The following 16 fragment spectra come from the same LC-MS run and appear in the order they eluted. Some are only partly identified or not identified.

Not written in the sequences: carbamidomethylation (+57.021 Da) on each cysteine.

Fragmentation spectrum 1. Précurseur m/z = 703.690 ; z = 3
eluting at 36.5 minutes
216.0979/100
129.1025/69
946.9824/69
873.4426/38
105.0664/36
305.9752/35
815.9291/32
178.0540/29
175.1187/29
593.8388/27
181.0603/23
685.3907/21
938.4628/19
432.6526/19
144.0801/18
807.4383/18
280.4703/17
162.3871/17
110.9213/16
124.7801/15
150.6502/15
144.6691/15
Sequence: SQFDSLEDHQKETFLKR selected as M+1
Estimated probability: 90%
Other contenders: none
Explained peaks:
175.1187 → y1+
593.8388 → y9++
815.9291 → y13++
873.4426 → y14++
946.9824 → y15++
216.0979 → b2+
938.4628 → y15-NH3++

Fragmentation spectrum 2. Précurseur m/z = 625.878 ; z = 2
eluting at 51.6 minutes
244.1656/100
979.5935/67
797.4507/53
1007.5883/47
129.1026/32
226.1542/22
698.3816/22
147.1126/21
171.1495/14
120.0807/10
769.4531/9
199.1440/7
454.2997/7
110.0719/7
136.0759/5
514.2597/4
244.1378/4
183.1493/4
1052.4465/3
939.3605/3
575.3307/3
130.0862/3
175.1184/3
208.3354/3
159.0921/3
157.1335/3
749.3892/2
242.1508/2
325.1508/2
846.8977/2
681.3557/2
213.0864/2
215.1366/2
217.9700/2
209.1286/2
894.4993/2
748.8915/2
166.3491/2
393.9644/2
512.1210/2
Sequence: [Acetyl]-LRSDIAVPIPK
Estimated probability: 75%
Other contenders: none
Explained peaks:
147.1126 → y1+
244.1656 → y2+
454.2997 → y4+
514.2597 → b4+
698.3816 → b6+
797.4507 → b7+
894.4993 → b8+
1007.5883 → b9+
129.1026 → y1-H2O+
130.0862 → y1-NH3+
226.1542 → y2-H2O+
681.3557 → b6-NH3+
769.4531 → a7+
979.5935 → a9+
244.1378 → int RS

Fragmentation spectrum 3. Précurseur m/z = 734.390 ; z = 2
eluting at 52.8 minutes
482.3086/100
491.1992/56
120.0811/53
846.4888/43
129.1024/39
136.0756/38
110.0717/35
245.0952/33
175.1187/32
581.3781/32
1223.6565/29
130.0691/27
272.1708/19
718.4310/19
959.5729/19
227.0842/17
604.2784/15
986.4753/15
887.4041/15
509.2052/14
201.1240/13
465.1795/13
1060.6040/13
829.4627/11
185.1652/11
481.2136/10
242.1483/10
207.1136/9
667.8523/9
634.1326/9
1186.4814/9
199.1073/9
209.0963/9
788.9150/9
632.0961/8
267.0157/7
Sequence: [Delta:H(2)C(2)]-MSYTLQHVPIPR
Estimated probability: 90%
Other contenders: none
Explained peaks:
175.1187 → y1+
272.1708 → y2+
482.3086 → y4+
581.3781 → y5+
718.4310 → y6+
846.4888 → y7+
959.5729 → y8+
245.0952 → b2+
509.2052 → b4+
887.4041 → b7+
986.4753 → b8+
829.4627 → y7-NH3+
227.0842 → b2-H2O+
491.1992 → b4-H2O+
604.2784 → b5-H2O+
130.0691 → a1+
481.2136 → a4+
242.1483 → int LQ
110.0717 → immonium H
136.0756 → immonium Y

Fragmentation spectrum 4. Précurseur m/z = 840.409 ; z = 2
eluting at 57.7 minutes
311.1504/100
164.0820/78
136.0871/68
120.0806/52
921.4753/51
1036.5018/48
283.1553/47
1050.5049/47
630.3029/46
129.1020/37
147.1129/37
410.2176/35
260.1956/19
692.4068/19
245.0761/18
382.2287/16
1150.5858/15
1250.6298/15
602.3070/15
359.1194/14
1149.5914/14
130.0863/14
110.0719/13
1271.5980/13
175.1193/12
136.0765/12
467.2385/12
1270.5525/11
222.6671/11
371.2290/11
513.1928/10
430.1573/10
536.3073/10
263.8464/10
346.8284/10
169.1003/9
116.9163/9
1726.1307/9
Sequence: [Delta:H(2)C(2)]-HFVGYPTNSDFELK
Estimated probability: 85%
Other contenders: none
Explained peaks:
147.1129 → y1+
260.1956 → y2+
536.3073 → y4+
1050.5049 → y9+
164.0820 → b1+
311.1504 → b2+
410.2176 → b3+
467.2385 → b4+
630.3029 → b5+
129.1020 → y1-H2O+
130.0863 → y1-NH3+
371.2290 → y3-H2O+
136.0871 → a1+
283.1553 → a2+
382.2287 → a3+
602.3070 → a5+
110.0719 → immonium H
120.0806 → immonium F
136.0765 → immonium Y

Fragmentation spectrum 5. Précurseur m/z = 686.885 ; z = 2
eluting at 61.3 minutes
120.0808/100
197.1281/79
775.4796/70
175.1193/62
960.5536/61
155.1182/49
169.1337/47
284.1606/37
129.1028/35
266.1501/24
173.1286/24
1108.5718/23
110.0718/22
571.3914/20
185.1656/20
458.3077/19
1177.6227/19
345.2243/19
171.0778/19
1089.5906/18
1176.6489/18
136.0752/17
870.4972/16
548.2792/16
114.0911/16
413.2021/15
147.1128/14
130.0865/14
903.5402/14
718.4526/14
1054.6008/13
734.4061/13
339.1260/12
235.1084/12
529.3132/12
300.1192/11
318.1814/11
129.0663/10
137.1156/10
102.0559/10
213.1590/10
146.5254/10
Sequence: [Delta:H(2)C(2)]-IGSEGQGFLIAVR
Estimated probability: 85%
Other contenders: none
Explained peaks:
175.1193 → y1+
345.2243 → y3+
458.3077 → y4+
571.3914 → y5+
718.4526 → y6+
775.4796 → y7+
903.5402 → y8+
960.5536 → y9+
1089.5906 → y10+
1176.6489 → y11+
197.1281 → b2+
284.1606 → b3+
413.2021 → b4+
266.1501 → b3-H2O+
169.1337 → a2+
318.1814 → int GFL
102.0559 → immonium E
120.0808 → immonium F

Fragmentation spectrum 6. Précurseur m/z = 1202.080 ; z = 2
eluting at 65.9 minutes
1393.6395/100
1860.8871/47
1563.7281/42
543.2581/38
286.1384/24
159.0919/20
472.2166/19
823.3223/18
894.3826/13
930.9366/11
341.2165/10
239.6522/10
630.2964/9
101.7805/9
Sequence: no reliable match

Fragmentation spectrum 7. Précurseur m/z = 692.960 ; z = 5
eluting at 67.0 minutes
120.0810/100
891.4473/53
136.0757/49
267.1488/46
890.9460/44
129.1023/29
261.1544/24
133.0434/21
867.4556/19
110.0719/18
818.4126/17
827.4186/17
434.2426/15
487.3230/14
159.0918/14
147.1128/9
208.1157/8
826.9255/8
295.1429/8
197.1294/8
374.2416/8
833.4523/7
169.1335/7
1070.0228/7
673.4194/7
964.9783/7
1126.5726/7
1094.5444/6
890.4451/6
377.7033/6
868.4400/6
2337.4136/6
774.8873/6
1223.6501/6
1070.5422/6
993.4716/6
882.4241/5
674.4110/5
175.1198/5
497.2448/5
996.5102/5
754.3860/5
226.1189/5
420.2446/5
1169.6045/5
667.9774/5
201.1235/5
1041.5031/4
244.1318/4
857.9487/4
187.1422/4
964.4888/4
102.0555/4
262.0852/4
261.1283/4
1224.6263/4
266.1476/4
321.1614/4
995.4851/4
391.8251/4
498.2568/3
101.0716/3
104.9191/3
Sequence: LKDHM[Oxidation]LIPVSMSELEKVDGLLTCCSVLINK selected as M+2
Estimated probability: 90%
Other contenders: none
Explained peaks:
147.1128 → y1+
261.1544 → y2+
374.2416 → y3+
487.3230 → y4+
673.4194 → y6+
833.4523 → y7+
993.4716 → y8+
497.2448 → y8++
1094.5444 → y9+
321.1614 → b5++
754.3860 → b6+
377.7033 → b6++
434.2426 → b7++
1126.5726 → b20++
129.1023 → y1-H2O+
244.1318 → y2-NH3+
1224.6263 → b22-H2O++
102.0555 → immonium E
110.0719 → immonium H
133.0434 → immonium C(cam)

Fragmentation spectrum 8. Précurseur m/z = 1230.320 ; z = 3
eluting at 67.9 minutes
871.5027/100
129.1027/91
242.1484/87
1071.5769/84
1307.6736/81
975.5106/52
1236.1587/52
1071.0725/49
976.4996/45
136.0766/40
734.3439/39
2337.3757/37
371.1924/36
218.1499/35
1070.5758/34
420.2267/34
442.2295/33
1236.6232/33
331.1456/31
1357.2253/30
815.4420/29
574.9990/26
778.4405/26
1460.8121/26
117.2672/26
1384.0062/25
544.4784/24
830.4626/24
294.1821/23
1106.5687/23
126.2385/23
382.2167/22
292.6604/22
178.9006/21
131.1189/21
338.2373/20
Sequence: IQEAYEKIVAAGCIPLTLGGDHTITYPILQAMAK selected as M+3
Estimated probability: 90%
Other contenders: none
Explained peaks:
218.1499 → y2+
420.2267 → y4+
871.5027 → y8+
1070.5758 → y20++
242.1484 → b2+
371.1924 → b3+
442.2295 → b4+
975.5106 → b8+
129.1027 → y1-H2O+
331.1456 → int GCI
136.0766 → immonium Y
1071.0725 → y20++ iso1
1071.5769 → y20++ iso2

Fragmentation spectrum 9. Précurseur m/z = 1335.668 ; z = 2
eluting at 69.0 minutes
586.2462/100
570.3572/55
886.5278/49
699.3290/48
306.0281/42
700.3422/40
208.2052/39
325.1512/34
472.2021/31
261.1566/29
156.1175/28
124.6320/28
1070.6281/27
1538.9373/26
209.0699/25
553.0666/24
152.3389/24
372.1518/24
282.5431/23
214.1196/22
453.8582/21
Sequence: [Delta:H(2)C(2)]-TSQENISFETMYDVLSTKPVLNK
Estimated probability: 40%
Other contenders: none
Explained peaks:
261.1566 → y2+
570.3572 → y5+
886.5278 → y8+
472.2021 → b4+
586.2462 → b5+
699.3290 → b6+
325.1512 → b3-H2O+
372.1518 → int QEN

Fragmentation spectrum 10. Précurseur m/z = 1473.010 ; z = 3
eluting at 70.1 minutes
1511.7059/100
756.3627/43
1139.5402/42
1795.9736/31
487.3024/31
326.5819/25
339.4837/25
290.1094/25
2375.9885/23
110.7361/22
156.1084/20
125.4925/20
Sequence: FGMDKIYEGQVEVTGDEYNVESIDGQPGAFTCYLDAGLAR selected as M+2
Estimated probability: 40%
Other contenders: FGMDKIYEGQVEVTGDEYN[Deamidated]VESIDGQPGAFTCYLDAGLAR selected as M+1, probability 10%; FGMDKIYEGQVEVTGDEYNVESIDGQ[Deamidated]PGAFTCYLDAGLAR selected as M+1, probability 5%
Explained peaks, taking the likeliest candidate:
487.3024 → y5+
1139.5402 → y10+
1511.7059 → y14+
756.3627 → y14++

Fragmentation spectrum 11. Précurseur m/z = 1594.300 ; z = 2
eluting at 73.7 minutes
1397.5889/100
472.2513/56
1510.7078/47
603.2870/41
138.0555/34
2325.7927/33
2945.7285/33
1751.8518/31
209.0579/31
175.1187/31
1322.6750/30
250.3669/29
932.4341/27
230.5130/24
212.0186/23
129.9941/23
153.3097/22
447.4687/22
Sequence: LAASEAATAISHQAIQILGGMGYVTEMPAER selected as M+1
Estimated probability: 60%
Other contenders: none
Explained peaks:
175.1187 → y1+
472.2513 → y4+
603.2870 → y5+
932.4341 → y8+
1510.7078 → y14+
1751.8518 → y16+
1322.6750 → b14+

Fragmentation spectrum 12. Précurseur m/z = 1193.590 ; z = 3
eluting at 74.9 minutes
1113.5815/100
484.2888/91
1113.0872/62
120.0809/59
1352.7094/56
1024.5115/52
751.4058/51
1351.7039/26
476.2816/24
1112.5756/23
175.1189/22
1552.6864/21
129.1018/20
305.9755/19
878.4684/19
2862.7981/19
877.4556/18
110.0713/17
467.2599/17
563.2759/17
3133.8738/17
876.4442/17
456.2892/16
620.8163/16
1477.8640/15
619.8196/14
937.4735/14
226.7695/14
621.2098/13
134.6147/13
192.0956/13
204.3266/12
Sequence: KGNAIPYFQM[Oxidation]TPISTSLCWNDLSWFQSITR selected as M+1
Estimated probability: 45%
Other contenders: KGNAIPYFQMTPISTSLCW[Oxidation]NDLSWFQSITR selected as M+1, probability 5%
Explained peaks, taking the likeliest candidate:
175.1189 → y1+
476.2816 → y4+
751.4058 → y6+
937.4735 → y7+
1024.5115 → y8+
484.2888 → b5+
467.2599 → b5-NH3+
456.2892 → a5+
120.0809 → immonium F

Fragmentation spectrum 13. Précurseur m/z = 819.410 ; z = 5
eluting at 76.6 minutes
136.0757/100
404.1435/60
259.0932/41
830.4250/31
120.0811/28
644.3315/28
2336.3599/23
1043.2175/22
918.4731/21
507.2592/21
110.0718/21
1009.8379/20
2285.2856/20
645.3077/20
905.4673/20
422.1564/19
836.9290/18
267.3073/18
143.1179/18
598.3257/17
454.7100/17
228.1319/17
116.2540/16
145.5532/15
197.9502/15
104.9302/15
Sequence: EEYMLNNAVGSCQKPYVALIHGITMGGGVGLSVHGQFR selected as M+3
Estimated probability: 40%
Other contenders: EEYMLNN[Deamidated]AVGSCQKPYVALIHGITMGGGVGLSVHGQFR selected as M+2, probability 5%; EEYMLN[Deamidated]NAVGSCQKPYVALIHGITMGGGVGLSVHGQFR selected as M+2, probability 5%
Explained peaks, taking the likeliest candidate:
507.2592 → y4+
644.3315 → y5+
830.4250 → y7+
836.9290 → y17++
905.4673 → y18++
259.0932 → b2+
422.1564 → b3+
598.3257 → y12-H2O++
404.1435 → b3-H2O+
110.0718 → immonium H
120.0811 → immonium F
136.0757 → immonium Y

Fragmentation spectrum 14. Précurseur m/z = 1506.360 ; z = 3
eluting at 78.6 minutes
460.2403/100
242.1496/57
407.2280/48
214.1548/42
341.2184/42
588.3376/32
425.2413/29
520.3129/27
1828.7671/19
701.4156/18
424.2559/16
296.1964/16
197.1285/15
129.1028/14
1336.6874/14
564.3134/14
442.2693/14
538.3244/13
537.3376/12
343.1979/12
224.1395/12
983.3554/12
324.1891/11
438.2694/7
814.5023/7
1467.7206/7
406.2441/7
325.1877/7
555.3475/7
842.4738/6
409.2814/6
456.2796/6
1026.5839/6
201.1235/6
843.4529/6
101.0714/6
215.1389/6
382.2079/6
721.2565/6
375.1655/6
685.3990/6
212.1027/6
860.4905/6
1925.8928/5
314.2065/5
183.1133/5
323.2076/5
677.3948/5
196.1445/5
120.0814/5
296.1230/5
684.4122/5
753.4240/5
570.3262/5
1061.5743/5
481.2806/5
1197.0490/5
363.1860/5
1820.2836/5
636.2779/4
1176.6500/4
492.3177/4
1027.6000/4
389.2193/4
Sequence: QLVTLFSAPN[Deamidated]YCGEFDNAGGMMSVDETLMCSFQILKPSEK selected as M+1
Estimated probability: 40%
Other contenders: QLVTLFSAPNYCGEFDN[Deamidated]AGGMMSVDETLMCSFQILKPSEK selected as M+1, probability 40%; QLVTLFSAPNYCGEFDNAGGMMSVDETLMCSFQILKPSEK selected as M+2, probability 10%
Explained peaks, taking the likeliest candidate:
363.1860 → y3+
460.2403 → y4+
588.3376 → y5+
701.4156 → y6+
814.5023 → y7+
1176.6500 → y10+
1336.6874 → y11+
1467.7206 → y12+
1828.7671 → y32++
242.1496 → b2+
341.2184 → b3+
442.2693 → b4+
555.3475 → b5+
860.4905 → b8+
129.1028 → y1-H2O+
570.3262 → y5-H2O+
1820.2836 → y32-NH3++
224.1395 → b2-H2O+
323.2076 → b3-H2O+
324.1891 → b3-NH3+
424.2559 → b4-H2O+
425.2413 → b4-NH3+
537.3376 → b5-H2O+
538.3244 → b5-NH3+
684.4122 → b6-H2O+
685.3990 → b6-NH3+
842.4738 → b8-H2O+
843.4529 → b8-NH3+
101.0714 → a1+
214.1548 → a2+
183.1133 → int VT-H2O
197.1285 → int TL-H2O
201.1235 → int VT
215.1389 → int TL
296.1964 → int LVT-H2O
314.2065 → int LVT
389.2193 → int FQI
120.0814 → immonium F

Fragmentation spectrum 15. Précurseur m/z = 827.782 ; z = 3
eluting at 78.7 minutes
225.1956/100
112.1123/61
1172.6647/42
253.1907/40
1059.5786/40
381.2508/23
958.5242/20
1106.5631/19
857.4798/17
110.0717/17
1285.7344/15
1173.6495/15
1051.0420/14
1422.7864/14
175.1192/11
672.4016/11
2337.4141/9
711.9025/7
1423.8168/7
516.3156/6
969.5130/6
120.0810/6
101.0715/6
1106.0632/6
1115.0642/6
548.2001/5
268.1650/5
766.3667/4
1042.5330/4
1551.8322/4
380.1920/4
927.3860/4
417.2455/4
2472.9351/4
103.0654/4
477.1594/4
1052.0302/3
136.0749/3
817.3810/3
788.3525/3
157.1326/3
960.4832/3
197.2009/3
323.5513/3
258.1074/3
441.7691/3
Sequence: [Delta:H(2)C(2)]-LLQYSDALEHLLTTGQGVVLER
Estimated probability: 80%
Other contenders: none
Explained peaks:
175.1192 → y1+
417.2455 → y3+
516.3156 → y4+
672.4016 → y6+
857.4798 → y8+
958.5242 → y9+
1059.5786 → y10+
1172.6647 → y11+
1285.7344 → y12+
711.9025 → y13++
1551.8322 → y14+
969.5130 → y18++
1051.0420 → y19++
1115.0642 → y20++
253.1907 → b2+
381.2508 → b3+
1422.7864 → b12+
1042.5330 → y10-NH3+
1106.0632 → y20-H2O++
1106.5631 → y20-NH3++
112.1123 → a1+
225.1956 → a2+
380.1920 → int LEH
101.0715 → immonium Q
110.0717 → immonium H
136.0749 → immonium Y

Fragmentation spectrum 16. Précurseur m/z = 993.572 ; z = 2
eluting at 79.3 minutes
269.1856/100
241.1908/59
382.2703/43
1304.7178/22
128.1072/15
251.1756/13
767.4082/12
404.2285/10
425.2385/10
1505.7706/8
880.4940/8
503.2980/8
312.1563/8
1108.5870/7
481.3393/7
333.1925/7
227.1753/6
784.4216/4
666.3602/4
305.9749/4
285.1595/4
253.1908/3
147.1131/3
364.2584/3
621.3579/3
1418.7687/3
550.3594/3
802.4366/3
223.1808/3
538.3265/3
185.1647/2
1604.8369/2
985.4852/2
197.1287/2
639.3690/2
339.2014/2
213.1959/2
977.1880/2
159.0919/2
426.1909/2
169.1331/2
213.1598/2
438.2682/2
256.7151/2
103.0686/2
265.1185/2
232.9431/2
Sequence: [Acetyl]-LLIVSNPVDILTYVAWK
Estimated probability: 90%
Other contenders: none
Explained peaks:
147.1131 → y1+
333.1925 → y2+
404.2285 → y3+
503.2980 → y4+
666.3602 → y5+
767.4082 → y6+
880.4940 → y7+
1304.7178 → y11+
1418.7687 → y12+
269.1856 → b2+
382.2703 → b3+
481.3393 → b4+
251.1756 → b2-H2O+
364.2584 → b3-H2O+
550.3594 → b5-H2O+
128.1072 → a1+
241.1908 → a2+
169.1331 → int PV-CO
185.1647 → int IV-CO
197.1287 → int PV
213.1598 → int IV
227.1753 → int LI
265.1185 → int TY
312.1563 → int PVD
425.2385 → int PVDI
538.3265 → int PVDIL
639.3690 → int PVDILT
159.0919 → immonium W

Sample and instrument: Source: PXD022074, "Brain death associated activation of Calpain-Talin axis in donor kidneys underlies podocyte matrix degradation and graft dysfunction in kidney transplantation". The specimen is from Homo sapiens. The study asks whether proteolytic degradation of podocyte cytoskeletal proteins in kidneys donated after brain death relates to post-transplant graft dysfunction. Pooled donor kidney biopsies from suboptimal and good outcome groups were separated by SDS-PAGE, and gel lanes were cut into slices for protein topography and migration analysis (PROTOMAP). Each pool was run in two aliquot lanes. Experimental condition: run type: fraction series; material: kidney cortex biopsy, pooled; fraction: gel slice 16. Digestion: trypsin. Mass spectrometer: Q Exactive HF.